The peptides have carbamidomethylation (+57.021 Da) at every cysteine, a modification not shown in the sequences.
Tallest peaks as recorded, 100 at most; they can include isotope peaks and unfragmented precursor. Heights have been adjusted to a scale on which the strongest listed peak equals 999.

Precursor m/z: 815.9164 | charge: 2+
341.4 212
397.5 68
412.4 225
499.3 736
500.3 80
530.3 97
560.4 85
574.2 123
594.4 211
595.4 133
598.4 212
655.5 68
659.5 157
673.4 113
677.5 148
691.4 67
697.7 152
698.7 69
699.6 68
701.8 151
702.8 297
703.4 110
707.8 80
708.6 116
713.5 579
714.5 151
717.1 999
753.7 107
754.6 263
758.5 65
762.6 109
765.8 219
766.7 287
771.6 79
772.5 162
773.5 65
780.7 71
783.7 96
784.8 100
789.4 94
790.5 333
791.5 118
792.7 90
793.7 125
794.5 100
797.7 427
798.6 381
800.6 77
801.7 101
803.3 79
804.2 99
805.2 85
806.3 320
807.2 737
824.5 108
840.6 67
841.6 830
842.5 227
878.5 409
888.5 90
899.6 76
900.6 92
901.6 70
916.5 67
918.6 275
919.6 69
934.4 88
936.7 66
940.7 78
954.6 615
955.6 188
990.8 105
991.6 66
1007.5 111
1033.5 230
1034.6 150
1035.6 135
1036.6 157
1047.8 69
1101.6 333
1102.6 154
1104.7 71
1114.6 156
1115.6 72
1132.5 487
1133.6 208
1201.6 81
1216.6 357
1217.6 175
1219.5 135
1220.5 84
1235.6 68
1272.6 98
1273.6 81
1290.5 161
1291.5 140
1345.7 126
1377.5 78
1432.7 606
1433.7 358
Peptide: VVSEDFLQDVSASTK[+6.0201] (99%)
Mods: a heavy SILAC label on K15
Monoisotopic mass: 1629.8193 Da
Precursor error: -0.7 ppm
Cleavages seen: 12 of 14
Protein match: Poly [ADP-ribose] polymerase 1 (PARP1, P09874)
Peaks accounted for: 341.4 [y3], 412.4 [y4], 499.3 [y5], 500.3 [y5 isotope], 530.3 [b5], 598.4 [y6], 659.5 [b6-H2O], 673.4 [y12^2+], 677.5 [b6], 713.5 [y7], 714.5 [y7 isotope], 717.1 [y13^2+], 766.7 [y14^2+], 772.5 [b7-H2O], 773.5 [b7-H2O isotope], 790.5 [b7], 791.5 [b7 isotope], 807.2 [prec-H2O^2+], 824.5 [y8-NH3], 841.6 [y8], 842.5 [y8 isotope], 900.6 [b8-H2O], 918.6 [b8], 919.6 [b8 isotope], 936.7 [y9-H2O], 954.6 [y9], 955.6 [y9 isotope], 1033.5 [b9], 1034.6 [b9 isotope], 1101.6 [y10], 1102.6 [y10 isotope], 1104.7 [a10], 1114.6 [b10-H2O], 1132.5 [b10], 1133.6 [b10 isotope], 1201.6 [b11-H2O], 1216.6 [y11], 1217.6 [y11 isotope], 1345.7 [y12], 1432.7 [y13], 1433.7 [y13 isotope]

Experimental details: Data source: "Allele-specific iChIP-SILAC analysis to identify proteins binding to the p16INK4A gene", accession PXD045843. The sample comes from Homo sapiens. Sample details: strain: HCT116; material: cells; treatment: anti-FLAG immunoprecipitation (iChIP of p16INK4A locus). Cleaved with trypsin. The instrument was LTQ Orbitrap Velos, and the fragmentation method was CID. Expect fragment mass errors of up to 0.5 m/z.